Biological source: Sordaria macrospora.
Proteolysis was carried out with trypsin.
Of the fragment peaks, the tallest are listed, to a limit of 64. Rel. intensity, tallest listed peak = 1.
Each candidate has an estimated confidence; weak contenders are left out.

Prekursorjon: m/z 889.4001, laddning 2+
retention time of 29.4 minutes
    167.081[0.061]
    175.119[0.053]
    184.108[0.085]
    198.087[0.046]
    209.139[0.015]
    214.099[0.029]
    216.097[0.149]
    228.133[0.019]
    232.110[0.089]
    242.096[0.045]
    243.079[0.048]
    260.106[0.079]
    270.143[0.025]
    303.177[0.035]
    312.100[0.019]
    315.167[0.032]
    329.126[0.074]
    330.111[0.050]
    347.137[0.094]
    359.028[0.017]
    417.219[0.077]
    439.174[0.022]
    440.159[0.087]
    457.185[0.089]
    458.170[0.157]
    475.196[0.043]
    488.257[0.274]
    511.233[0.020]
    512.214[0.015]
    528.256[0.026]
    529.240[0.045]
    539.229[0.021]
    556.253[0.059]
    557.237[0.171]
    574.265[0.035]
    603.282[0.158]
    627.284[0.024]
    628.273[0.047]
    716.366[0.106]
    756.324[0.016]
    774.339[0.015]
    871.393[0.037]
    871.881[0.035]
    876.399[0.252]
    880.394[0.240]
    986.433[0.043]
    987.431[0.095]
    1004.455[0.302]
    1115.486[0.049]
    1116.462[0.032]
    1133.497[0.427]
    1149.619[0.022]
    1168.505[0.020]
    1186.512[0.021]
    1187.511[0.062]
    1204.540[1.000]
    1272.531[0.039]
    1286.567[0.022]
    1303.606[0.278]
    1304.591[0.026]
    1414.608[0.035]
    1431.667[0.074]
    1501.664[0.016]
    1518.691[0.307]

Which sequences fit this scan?
QMSQVAEQC(cam)LDANQR
Assignment confidence: 0.99

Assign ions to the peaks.
175.119 -> y1 +R | 303.177 -> y2 +Q | 417.219 -> y3 +N | 488.257 -> y4 +A | 603.282 -> y5 +D | 716.366 -> y6 +L | 876.399 -> y7 +C(cam) | 1004.455 -> y8 +Q | 1133.497 -> y9 +E | 1204.540 -> y10 +A | 1303.606 -> y11 +V | 1431.667 -> y12 +Q | 1518.691 -> y13 +S | 260.106 -> b2 +QM | 347.137 -> b3 +S | 475.196 -> b4 +Q | 574.265 -> b5 +V | 774.339 -> b7 +AE | 987.431 -> y8-NH3 | 1115.486 -> y9-H2O | 1116.462 -> y9-NH3 | 1187.511 -> y10-NH3 | 1286.567 -> y11-NH3 | 1501.664 -> y13-NH3 | 242.096 -> b2-H2O | 243.079 -> b2-NH3 | 329.126 -> b3-H2O | 330.111 -> b3-NH3 | 457.185 -> b4-H2O | 458.170 -> b4-NH3 | 556.253 -> b5-H2O | 557.237 -> b5-NH3 | 627.284 -> b6-H2O | 628.273 -> b6-NH3 | 1272.531 -> b11-H2O | 232.110 -> a2 | 880.394 -> precursor-H2O++ | 198.087 -> internal SQ-H2O | 216.097 -> internal SQ | 228.133 -> internal QV | 315.167 -> internal SQV

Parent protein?
Nucleoporin NUP188 (SMACR_02230, A0A8S8ZMT2), residues 1404 to 1418.